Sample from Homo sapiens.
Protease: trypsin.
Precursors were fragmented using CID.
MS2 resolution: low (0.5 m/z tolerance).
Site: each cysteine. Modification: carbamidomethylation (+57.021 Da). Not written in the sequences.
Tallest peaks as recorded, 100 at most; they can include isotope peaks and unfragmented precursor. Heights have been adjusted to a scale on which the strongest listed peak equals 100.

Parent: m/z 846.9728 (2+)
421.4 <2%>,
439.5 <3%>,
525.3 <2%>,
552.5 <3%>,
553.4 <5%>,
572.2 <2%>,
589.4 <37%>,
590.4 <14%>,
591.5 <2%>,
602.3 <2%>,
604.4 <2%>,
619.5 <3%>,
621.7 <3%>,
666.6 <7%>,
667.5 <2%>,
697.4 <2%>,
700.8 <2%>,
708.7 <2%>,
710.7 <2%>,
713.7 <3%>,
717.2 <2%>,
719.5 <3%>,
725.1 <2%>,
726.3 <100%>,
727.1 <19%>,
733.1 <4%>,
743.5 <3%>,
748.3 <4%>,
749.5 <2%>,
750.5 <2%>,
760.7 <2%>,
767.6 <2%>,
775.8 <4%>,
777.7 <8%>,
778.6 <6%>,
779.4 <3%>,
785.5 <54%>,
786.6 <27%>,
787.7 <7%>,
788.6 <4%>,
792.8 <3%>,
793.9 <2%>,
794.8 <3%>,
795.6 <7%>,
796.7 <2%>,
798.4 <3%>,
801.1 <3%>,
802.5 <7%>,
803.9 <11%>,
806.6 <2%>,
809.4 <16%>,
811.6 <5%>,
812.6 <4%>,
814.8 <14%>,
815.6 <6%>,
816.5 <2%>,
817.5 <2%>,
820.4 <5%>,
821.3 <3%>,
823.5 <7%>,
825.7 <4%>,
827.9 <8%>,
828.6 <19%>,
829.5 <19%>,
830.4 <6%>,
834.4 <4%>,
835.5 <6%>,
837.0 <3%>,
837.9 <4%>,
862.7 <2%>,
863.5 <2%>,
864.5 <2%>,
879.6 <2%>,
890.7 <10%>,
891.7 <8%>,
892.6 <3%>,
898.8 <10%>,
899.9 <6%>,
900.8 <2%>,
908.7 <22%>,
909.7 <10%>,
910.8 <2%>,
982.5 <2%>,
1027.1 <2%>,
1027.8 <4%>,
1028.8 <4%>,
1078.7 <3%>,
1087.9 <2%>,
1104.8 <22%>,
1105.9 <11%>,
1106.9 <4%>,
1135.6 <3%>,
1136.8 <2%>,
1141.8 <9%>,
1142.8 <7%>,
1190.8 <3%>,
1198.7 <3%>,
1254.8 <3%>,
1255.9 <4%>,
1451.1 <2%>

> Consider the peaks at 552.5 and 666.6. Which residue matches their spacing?
The spacing of 114.1 matches asparagine (N), whose residue mass is 114.0.

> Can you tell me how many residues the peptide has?
It has 15 residues.

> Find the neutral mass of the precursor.
1691.931 Da; that is (m/z − 1.00728) times 2.

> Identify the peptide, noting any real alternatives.
EIPVLNELPVPM(+15.99)VAR
Match confidence: 99%
Not ruled out: none

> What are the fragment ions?
421.4	b4-18
439.5	b4
552.5	b5
589.4	y5
590.4	y5 iso1
666.6	b6
667.5	b6 iso1
726.3	y13^2
785.5	y7
786.6	y7 iso1
795.6	b7
796.7	b7 iso1
890.7	b8-18
898.8	y8
899.9	y8 iso1
908.7	b8
909.7	b8 iso1
1104.8	b10
1105.9	b10 iso1
1141.8	y10
1142.8	y10 iso1
1254.8	y11

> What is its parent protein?
Inactive carboxypeptidase-like protein X2 (CPXM2, Q8N436), residues 255 to 269.

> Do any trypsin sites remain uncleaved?
No, none.

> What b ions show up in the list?
b4, b5, b6, b7, b8 and b10.

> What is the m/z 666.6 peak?
m/z 666.6 represents b6, namely the first 6 residues (EIPVLN), charge 1+.